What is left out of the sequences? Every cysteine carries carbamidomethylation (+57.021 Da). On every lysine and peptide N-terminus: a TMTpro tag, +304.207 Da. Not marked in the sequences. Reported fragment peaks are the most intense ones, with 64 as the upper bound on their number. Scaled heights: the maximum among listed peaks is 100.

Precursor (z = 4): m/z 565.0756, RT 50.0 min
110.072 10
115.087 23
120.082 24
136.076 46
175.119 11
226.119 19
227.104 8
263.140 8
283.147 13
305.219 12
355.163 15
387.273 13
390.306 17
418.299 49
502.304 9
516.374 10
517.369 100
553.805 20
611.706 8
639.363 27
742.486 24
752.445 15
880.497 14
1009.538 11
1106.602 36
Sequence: LVPQVYFPEQIHDVIR (99%)
Chemical formula: C100[13C]7H166N24[15N]2O27
Calculated monoisotopic mass: 2256.2591 Da
Precursor mass error: +6.3 ppm
Matched intensity: 88%
Bond coverage: 11 of 15
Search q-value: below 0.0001
Neutral mass: 2256.273 Da
Fragment annotation: y1 = 175.119, y3 = 387.273, y4 = 502.304, y5 = 639.363, y6 = 752.445, y7 = 880.497, y8 = 1009.538, y9 = 1106.602, y9^2+ = 553.805, b1 = 418.299, b2 = 517.369, b4 = 742.486, a1 = 390.306, int. PQ = 226.119, int. PE = 227.104, int. VY = 263.140, int. PEQ = 355.163, Imm-H = 110.072, Imm-F = 120.082, Imm-Y = 136.076

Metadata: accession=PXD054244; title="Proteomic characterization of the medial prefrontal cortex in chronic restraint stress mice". The analysed material came from Mus musculus. The sample: material: medial prefrontal cortex. Proteins were proteolysed with trypsin. The measurements were made on Orbitrap Fusion Lumos.